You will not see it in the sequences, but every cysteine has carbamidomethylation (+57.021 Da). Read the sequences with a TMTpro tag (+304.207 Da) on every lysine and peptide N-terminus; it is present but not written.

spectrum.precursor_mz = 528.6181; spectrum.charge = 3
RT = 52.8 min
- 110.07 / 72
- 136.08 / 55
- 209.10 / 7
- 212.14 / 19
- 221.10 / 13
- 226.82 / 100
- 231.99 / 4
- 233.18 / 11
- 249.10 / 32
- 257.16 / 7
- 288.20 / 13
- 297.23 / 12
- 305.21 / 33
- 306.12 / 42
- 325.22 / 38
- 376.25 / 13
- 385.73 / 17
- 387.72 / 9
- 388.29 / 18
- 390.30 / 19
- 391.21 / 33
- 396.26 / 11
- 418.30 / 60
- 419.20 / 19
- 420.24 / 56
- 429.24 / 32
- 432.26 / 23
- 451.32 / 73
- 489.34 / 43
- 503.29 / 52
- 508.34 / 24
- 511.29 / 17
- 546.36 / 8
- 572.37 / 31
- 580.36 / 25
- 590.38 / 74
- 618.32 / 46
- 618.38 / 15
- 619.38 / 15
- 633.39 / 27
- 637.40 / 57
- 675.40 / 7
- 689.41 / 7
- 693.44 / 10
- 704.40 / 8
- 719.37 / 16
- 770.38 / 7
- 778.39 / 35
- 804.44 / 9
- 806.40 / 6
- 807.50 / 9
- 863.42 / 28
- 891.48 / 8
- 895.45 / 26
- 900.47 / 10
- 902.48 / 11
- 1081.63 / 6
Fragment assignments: 257.16: y2-17 | 305.21: cleaved tag | 390.30: a1 | 418.30: b1 | 432.26: y4 | 489.34: b2 | 503.29: y5 | 572.37: b3-18 | 590.38: b3 | 618.32: y6 | 719.37: y7 | 806.40: y8 | 863.42: y9
Hits:
  IATMGSTDAASVR: 99%
PTMs: only the fixed ones
Molecular formula: C59[13C]7H115N17[15N]2O23S
Calculated monoisotopic mass: 1582.8309 Da
Backbone bonds with an ion: 9 of 12
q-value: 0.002
Precursor neutral mass: 1582.832 Da

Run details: Digested with trypsin. Data were collected on Orbitrap Fusion Lumos.